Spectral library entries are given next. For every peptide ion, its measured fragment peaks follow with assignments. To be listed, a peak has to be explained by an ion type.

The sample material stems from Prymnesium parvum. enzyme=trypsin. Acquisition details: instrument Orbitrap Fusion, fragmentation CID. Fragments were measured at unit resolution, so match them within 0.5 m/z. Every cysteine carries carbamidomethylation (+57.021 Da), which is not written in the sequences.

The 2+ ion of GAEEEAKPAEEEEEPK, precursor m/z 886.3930
1057.48|100 [y9]
1528.61|62 [b14]
822.29|19 [y14(2+)]
1256.68|14 [y11]
757.86|9 [y13(2+)]
587.42|7 [b6]
715.32|5 [b7]
1399.69|4 [b13]
498.13|4 [b5-18]
Confidence: near certain